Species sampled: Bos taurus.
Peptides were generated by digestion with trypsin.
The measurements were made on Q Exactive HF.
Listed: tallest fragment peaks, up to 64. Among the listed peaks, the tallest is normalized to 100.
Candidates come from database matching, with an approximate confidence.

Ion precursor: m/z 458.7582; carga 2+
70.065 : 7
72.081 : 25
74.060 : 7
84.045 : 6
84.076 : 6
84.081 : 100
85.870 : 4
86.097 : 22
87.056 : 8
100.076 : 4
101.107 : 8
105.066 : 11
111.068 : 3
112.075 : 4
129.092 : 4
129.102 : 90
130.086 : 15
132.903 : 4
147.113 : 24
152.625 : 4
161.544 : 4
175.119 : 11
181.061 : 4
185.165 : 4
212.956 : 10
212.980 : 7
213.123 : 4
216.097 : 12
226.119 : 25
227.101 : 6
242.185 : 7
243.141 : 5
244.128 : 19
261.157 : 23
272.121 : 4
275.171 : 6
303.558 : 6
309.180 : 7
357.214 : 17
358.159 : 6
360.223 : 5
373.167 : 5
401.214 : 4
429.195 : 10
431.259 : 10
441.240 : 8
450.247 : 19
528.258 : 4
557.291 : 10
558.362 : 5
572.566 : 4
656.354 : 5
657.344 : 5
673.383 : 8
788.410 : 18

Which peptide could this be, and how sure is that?
KDELAVNK 0.99

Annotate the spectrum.
mz,ion
84.081,imm. K-NH3
129.102,y1-H2O
72.081,imm. V
226.119,b2-H2O
147.113,y1
261.157,y2
86.097,imm. L/I
450.247,prec-NH3(2+)
244.128,b2
788.410,y7
130.086,y1-NH3
429.195,internal-DELA
431.259,y4
557.291,b5
101.107,a1
87.056,imm. N
673.383,y6
227.101,b2-NH3
358.159,internal-DEL
84.045,imm. E-H2O
656.354,b6
360.223,y3
373.167,b3